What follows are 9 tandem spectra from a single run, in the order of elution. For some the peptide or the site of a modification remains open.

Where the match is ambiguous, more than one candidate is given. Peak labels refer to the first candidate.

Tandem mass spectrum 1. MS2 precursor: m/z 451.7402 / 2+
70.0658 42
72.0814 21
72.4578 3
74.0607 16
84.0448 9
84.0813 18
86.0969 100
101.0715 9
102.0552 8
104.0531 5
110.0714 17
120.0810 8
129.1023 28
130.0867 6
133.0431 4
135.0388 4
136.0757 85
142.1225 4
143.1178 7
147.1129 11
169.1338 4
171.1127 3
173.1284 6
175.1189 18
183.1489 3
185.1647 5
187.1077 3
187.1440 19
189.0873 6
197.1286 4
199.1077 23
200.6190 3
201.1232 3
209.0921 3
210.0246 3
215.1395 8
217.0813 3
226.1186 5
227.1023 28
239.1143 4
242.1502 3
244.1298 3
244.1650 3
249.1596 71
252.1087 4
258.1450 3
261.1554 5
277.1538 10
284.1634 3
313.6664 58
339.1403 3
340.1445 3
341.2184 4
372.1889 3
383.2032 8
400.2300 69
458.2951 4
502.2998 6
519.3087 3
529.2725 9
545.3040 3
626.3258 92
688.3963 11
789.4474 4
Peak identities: y1 175.12, y3 400.23, y4 529.27, y5 626.33, y5++ 313.67, b2 277.15, y3-NH3 383.20, a2 249.16, internal-PE-CO 199.11, internal-PE-H2O 209.09, internal-PQ 226.12, internal-PE 227.10, immonium P 70.07, immonium E-H2O 84.04, immonium L/I 86.10, immonium Q 101.07, immonium E 102.06, immonium Y 136.08
Ranked matches:
#1 LYPEPQR - 0.30
#2 none of these - 0.70

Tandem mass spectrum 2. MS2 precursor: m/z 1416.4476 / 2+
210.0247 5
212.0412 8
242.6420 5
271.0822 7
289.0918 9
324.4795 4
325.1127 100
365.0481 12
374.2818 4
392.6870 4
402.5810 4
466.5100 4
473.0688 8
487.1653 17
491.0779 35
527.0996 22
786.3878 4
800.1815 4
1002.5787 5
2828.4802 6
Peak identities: nothing assigned
Ranked matches: unidentified

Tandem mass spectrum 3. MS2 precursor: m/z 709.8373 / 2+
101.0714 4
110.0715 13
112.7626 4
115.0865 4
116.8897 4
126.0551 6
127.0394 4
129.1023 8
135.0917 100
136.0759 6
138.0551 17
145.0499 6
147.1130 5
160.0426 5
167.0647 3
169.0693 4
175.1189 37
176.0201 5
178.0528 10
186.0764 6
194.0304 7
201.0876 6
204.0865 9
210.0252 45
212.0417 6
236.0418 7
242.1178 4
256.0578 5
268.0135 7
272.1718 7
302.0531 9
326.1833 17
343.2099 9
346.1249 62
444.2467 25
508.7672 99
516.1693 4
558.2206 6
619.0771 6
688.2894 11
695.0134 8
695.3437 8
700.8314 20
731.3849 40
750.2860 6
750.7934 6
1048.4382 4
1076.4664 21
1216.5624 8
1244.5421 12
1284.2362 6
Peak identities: y1 175.12, y3 343.21, y7 731.38, y8++ 444.25, y9++ 508.77, b2 201.09, b6 688.29, b10 1076.47, y3-NH3 326.18, prec-H2O++ 700.83, immonium Y 136.08
Ranked matches:
#1 (ac)-ASSDERPGAYPAR - 0.80
#2 none of these - 0.20

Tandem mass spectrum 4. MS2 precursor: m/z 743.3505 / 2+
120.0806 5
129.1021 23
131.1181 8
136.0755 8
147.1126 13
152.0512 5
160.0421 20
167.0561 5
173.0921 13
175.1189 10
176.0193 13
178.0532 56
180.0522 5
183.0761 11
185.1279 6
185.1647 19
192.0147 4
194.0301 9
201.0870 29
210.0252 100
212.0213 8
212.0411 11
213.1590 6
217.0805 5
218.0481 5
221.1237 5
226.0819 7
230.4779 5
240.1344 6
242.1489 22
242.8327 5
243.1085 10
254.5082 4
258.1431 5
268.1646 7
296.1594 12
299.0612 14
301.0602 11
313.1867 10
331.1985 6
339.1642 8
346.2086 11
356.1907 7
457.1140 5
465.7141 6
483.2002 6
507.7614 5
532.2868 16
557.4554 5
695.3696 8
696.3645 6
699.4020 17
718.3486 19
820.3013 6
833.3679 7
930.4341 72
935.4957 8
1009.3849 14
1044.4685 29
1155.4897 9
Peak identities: nothing assigned
Ranked matches: none found

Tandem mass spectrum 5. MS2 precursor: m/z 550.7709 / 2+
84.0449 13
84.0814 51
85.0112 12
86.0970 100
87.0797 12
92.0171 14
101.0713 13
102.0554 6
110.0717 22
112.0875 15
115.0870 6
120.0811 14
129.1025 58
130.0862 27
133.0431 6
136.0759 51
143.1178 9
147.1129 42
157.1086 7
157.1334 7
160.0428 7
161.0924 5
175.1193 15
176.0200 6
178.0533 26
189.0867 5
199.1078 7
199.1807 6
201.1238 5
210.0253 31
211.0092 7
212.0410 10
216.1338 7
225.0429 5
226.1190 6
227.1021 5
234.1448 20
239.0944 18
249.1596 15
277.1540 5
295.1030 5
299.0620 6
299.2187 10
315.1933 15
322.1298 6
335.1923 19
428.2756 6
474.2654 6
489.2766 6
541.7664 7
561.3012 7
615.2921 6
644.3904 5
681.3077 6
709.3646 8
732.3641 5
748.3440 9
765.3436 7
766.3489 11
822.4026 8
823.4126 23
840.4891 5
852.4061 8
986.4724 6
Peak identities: nothing assigned
Ranked matches: unknown

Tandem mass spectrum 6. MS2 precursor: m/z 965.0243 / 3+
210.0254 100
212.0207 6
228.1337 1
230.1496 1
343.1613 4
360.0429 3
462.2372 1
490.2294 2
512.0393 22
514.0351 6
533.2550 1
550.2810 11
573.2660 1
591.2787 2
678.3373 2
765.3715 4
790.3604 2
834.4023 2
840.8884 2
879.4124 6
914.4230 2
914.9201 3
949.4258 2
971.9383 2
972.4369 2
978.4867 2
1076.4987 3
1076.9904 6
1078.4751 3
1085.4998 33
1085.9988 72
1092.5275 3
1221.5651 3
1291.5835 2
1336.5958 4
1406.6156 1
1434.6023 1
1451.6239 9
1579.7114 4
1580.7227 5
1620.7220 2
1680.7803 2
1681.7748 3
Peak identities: nothing assigned
Ranked matches: not identified

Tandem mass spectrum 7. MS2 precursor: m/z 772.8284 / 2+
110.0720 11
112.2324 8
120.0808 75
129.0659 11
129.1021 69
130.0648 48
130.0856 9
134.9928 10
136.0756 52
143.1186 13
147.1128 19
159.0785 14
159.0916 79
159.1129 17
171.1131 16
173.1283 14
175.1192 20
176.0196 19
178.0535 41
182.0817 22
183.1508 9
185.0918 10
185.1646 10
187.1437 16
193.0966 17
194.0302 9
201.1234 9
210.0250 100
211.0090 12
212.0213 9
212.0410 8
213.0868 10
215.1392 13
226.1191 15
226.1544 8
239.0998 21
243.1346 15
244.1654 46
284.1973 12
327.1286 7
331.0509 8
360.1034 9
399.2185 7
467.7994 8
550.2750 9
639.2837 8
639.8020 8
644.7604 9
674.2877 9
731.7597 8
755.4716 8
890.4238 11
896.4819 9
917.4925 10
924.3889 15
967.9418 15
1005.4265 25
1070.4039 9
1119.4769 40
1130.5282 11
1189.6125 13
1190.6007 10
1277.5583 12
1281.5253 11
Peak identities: nothing assigned
Ranked matches: no peptide assigned

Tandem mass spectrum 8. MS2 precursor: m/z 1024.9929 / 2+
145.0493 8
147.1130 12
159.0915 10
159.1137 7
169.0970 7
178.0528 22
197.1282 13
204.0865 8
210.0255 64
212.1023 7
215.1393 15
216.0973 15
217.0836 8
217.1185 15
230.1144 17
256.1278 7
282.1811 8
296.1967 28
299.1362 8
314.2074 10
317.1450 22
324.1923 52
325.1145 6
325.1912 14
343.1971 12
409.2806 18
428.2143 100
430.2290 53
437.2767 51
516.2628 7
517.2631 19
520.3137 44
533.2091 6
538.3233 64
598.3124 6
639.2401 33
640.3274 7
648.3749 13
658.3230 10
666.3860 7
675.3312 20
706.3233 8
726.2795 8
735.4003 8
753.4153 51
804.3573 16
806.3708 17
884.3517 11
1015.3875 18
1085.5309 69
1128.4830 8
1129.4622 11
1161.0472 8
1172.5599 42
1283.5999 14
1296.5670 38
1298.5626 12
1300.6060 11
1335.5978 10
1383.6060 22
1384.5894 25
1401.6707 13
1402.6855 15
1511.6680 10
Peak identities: nothing assigned
Ranked matches: no reliable match

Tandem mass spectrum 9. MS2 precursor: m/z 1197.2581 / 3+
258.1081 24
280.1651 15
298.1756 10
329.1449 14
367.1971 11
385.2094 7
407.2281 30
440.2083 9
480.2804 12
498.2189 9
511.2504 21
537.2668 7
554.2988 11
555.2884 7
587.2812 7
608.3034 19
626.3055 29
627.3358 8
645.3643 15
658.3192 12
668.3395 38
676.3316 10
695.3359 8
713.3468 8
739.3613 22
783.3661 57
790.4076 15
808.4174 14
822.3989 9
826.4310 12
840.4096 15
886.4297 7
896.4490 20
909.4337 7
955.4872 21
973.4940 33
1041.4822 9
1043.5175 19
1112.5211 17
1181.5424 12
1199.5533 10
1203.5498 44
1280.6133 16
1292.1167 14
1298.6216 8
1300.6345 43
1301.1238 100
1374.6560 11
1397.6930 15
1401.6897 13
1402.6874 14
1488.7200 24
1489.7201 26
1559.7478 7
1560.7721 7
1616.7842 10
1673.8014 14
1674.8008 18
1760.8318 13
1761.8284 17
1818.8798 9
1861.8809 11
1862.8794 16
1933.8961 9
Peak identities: nothing assigned
Ranked matches: unidentified

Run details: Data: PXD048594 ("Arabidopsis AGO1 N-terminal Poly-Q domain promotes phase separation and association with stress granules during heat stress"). Species: Arabidopsis thaliana. The sample: material: seedlings, GFP immunoprecipitate. The protease used was trypsin. Note that the instrument was Q Exactive Plus.